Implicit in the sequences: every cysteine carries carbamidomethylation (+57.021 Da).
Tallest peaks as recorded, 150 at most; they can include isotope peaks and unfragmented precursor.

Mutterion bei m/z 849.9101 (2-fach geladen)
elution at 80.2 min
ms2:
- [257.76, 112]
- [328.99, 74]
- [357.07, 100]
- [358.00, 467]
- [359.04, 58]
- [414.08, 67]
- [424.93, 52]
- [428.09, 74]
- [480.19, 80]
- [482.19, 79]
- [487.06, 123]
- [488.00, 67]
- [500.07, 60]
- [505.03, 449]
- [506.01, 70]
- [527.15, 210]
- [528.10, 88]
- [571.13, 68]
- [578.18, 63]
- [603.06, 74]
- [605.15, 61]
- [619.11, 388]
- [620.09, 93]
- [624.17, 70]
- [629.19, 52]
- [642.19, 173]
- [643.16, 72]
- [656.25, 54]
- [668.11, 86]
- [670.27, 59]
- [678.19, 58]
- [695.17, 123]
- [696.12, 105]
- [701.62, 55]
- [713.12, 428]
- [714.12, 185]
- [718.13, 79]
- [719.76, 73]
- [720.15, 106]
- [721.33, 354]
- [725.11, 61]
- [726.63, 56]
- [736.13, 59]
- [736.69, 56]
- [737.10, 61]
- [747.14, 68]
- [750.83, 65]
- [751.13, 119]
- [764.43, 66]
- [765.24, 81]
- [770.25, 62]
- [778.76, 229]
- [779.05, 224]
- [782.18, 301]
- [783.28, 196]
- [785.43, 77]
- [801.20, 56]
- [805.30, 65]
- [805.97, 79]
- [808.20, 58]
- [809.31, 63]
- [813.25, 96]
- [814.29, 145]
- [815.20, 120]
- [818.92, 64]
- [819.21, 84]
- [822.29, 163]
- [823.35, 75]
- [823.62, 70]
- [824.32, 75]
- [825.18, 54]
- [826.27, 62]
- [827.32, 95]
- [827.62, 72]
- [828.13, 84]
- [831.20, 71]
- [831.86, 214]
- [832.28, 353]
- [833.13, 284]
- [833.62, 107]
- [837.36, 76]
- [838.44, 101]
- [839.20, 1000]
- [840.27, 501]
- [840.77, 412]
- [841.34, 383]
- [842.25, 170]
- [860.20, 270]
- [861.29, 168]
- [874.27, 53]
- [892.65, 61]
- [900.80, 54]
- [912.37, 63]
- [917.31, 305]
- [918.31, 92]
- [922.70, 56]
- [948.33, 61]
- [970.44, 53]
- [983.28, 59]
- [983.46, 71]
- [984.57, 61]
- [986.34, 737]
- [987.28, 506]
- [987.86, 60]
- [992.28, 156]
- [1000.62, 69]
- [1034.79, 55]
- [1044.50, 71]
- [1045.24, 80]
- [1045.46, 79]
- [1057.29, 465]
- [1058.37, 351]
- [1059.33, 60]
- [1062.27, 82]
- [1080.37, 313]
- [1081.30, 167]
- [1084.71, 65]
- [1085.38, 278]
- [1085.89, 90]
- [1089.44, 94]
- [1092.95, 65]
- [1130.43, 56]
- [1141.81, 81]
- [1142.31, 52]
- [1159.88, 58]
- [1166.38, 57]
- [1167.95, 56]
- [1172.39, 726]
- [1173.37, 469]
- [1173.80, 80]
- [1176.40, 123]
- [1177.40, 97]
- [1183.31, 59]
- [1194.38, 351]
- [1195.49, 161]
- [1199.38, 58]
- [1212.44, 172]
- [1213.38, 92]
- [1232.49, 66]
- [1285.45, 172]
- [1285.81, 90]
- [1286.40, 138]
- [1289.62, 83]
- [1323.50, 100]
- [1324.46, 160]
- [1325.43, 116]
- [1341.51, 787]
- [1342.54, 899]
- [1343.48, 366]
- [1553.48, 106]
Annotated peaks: 358.00: y3 | 505.03: y4 | 619.11: y5 | 782.18: y6 | 839.20: y7 | 986.34: y8 | 1057.29: y9 | 1172.39: y10 | 1285.45: y11 | 1342.54: y12 | 721.33: y13(2+) | 778.76: y14(2+) | 814.29: y15(2+) | 357.07: b4 | 414.08: b5 | 527.15: b6 | 642.19: b7 | 713.12: b8 | 860.20: b9 | 917.31: b10 | 1080.37: b11 | 1194.38: b12 | 1341.51: b13 | 487.06: y4-18 | 765.24: y6-17 | 822.29: y7-17 | 624.17: b7-18 | 695.17: b8-18 | 1062.27: b11-18 | 1176.40: b12-18 | 1323.50: b13-18 | 328.99: a4 | 1166.38: a12 | 1324.46: b13-17 or y12-18 | 840.77: prec-18(2+) | 359.04: y3 isotope | 506.01: y4 isotope | 528.10: b6 isotope | 620.09: y5 isotope | 714.12: b8 isotope | 783.28: y6 isotope | 823.35: y7-17 isotope | 840.27: y7 isotope | 861.29: b9 isotope | 918.31: b10 isotope | 987.28: y8 isotope | 1058.37: y9 isotope | 1081.30: b11 isotope | 1173.37: y10 isotope | 1177.40: b12-18 isotope | 1195.49: b12 isotope | 1343.48: y12 isotope
Proposed sequence: AADVGLDAFGYNFPNK
Confidence: near certain
Molecular formula: C78H111N19O24; Calculated monoisotopic mass: 1697.8049 Da; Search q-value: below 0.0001; Precursor neutral mass: 1697.806 Da; Order not shown by the fragments: P14-K16

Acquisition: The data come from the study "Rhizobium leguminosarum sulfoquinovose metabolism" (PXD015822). Sample organism: Rhizobium cf. leguminosarum. Experimental condition: material: whole cell lysate; treatment: sulfoquinovose. Proteins were proteolysed with trypsin. Spectra from LTQ Orbitrap Elite, fragmentation method CID. Low-resolution MS/MS; allow 0.5 m/z on fragment masses.